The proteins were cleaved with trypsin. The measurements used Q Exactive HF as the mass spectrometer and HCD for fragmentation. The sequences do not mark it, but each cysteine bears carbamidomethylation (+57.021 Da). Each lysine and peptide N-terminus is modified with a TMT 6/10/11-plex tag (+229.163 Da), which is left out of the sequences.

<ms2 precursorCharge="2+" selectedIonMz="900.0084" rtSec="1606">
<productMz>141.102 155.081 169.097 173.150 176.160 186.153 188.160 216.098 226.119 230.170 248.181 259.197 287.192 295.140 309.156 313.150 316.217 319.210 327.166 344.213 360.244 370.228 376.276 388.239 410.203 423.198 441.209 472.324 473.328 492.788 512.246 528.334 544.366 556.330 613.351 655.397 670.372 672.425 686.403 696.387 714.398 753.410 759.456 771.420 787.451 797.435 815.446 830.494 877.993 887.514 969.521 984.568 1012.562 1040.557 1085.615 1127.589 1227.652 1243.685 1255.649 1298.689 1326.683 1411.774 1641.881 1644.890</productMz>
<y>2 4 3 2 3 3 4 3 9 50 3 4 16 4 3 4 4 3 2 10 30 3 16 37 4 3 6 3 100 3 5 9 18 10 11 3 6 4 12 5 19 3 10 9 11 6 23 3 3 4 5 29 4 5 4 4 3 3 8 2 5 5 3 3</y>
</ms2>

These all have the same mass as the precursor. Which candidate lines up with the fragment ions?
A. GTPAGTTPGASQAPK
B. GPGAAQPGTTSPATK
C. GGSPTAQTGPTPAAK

Candidate A, GTPAGTTPGASQAPK. Count of matched b and y ions: 23 for A, 2 for B and 3 for C.

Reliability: 0.99
Fragment matches: 141.102 (PA-CO internal); 155.081 (PG internal); 169.097 (PA internal); 216.098 (SQ internal); 226.119 (PAG internal); 230.170 (tag ion); 259.197 (a1); 287.192 (b1); 313.150 (PGAS internal); 327.166 (TPAG internal); 360.244 (a2); 370.228 (b2-H2O); 376.276 (y1); 388.239 (b2); 441.209 (PGASQ internal); 473.328 (y2); 492.788 (y8++); 512.246 (PGASQA internal); 528.334 (a4); 544.366 (y3); 556.330 (b4); 613.351 (b5); 655.397 (y4-NH3); 672.425 (y4); 686.403 (a6); 696.387 (b6-H2O); 714.398 (b6); 759.456 (y5); 787.451 (a7); 797.435 (b7-H2O); 815.446 (b7); 830.494 (y6); 887.514 (y7); 969.521 (b9); 984.568 (y8); 1012.562 (a10); 1040.557 (b10); 1085.615 (y9); 1127.589 (b11); 1227.652 (a12); 1243.685 (y11); 1255.649 (b12); 1298.689 (a13); 1326.683 (b13); 1411.774 (y13)